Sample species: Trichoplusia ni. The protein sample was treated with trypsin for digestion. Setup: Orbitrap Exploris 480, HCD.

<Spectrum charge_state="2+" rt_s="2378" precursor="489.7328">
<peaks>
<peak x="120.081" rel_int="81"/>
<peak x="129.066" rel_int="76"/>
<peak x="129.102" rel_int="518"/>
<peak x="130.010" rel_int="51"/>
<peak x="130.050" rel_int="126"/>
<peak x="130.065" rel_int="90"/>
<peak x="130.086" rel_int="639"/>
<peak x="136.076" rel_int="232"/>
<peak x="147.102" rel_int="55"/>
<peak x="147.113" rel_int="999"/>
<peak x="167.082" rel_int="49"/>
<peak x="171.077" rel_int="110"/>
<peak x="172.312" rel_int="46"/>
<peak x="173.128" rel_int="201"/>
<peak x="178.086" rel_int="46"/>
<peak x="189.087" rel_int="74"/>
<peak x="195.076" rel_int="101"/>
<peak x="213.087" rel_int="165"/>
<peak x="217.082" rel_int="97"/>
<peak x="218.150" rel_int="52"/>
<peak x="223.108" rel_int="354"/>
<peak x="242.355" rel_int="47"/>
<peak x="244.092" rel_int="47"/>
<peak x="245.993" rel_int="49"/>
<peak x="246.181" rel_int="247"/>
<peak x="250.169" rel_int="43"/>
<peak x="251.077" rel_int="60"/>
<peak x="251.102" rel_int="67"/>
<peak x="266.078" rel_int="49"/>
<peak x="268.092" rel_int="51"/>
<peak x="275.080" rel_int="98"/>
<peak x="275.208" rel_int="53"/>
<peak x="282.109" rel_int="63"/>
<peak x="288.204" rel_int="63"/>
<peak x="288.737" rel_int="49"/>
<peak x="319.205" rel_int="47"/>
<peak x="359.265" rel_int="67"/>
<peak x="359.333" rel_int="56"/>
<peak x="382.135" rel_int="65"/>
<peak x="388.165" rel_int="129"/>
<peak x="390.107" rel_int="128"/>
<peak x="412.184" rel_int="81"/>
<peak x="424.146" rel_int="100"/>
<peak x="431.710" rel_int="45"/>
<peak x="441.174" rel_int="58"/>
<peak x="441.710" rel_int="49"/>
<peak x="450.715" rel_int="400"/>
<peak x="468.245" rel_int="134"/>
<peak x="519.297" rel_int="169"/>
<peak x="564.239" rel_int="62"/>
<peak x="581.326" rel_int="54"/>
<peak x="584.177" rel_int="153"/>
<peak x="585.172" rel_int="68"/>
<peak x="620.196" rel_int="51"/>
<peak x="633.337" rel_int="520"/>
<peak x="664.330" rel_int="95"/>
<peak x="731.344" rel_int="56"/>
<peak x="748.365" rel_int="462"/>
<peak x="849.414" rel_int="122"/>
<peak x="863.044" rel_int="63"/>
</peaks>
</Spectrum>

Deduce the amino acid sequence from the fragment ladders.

Precursor m/z 489.7328 at 2+ works out to 977.451 Da neutral mass.

Reading from the C-terminal end, the y series starts at water plus a proton (19.018):
y1 147.113: +128.095 = K
y2 246.181: +99.068 = V
y3 359.265: +113.084 = L/I
y4 519.297: +160.032 = C(+57.02)
y5 633.337: +114.040 = N
y6 748.365: +115.028 = D
y7 849.414: +101.049 = T
Remainder from the last y ion to MH+: 129.04 = possibly E

Reading the b ions from the N-terminus, with a proton (1.007) as the start:
b1 130.050: +129.043 = possibly E
b? 620.196: +490.146 = a gap (residues unknown)
End of the b ladder to MH+ - H2O: 340.25 = a gap (residues unknown)

These singly charged ions give only part of the sequence: {129.043}TDNC(cam)LVK. Any L could be I.

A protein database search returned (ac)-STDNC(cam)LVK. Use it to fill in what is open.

Gap 129.043 -> (ac)-S (129.043)
The peptide's calculated mass is 977.449 Da.

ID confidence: confident, 99%
Fragment matches: 129.10 = y1-H2O+, 130.05 = b1+, 130.09 = y1-NH3+, 147.11 = y1+, 189.09 = int(TD-CO), 213.09 = b2-H2O+, 217.08 = int(TD), 246.18 = y2+, 275.08 = int(NC(cam)), 359.27 = y3+, 388.17 = int(NC(cam)L), 390.11 = int(DNC(cam)), 519.30 = y4+, 620.20 = b5+, 633.34 = y5+, 731.34 = y6-NH3+, 748.37 = y6+, 849.41 = y7+